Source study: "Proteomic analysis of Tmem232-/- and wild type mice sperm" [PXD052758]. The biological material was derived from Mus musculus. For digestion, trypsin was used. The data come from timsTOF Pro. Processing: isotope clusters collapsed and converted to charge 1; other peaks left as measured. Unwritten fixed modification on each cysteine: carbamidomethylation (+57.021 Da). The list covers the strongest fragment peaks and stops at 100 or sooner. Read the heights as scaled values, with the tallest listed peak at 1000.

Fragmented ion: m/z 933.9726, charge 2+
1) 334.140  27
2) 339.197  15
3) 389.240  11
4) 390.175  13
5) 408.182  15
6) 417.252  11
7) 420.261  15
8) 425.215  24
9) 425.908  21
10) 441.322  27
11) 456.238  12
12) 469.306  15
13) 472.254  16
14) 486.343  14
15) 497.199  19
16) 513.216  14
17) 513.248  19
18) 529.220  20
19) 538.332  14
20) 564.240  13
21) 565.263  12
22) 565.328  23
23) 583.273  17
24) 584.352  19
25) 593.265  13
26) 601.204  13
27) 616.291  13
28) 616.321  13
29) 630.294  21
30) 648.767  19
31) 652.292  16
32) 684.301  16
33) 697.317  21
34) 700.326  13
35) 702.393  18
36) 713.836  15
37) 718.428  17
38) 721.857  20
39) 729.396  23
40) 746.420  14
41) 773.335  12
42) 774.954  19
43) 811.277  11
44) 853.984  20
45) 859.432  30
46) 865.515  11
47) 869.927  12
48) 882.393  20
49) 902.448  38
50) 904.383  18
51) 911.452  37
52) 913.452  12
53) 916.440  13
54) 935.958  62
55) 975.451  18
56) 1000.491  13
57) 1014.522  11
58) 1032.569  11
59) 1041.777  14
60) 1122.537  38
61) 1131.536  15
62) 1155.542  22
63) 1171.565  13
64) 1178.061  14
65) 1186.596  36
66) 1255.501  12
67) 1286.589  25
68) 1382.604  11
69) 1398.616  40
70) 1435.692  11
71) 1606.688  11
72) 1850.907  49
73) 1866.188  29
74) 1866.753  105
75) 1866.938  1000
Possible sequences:
1. KLNINYFDYLASSYR (prob. 0.90)
Formula: C87H127N21O25; Precursor mass error: -0.3 ppm; Backbone bonds with an ion: 7 of 14; Observed mass: 1865.931 Da; Residues the ladder does not order: L2-I4, N5-Y6, F7-D8, A11-S12, S13-R15
Peak annotations: b3-NH3 (339.20), y3-NH3 (408.18), y3 (425.22), b4 (469.31), y5-H2O (565.26), b5-H2O (565.33), y5 (583.27), b12++ (721.86), b6-NH3 (729.40), b6 (746.42), y7 (859.43), y14++ (869.93), b9 (1171.57), y11 (1398.62)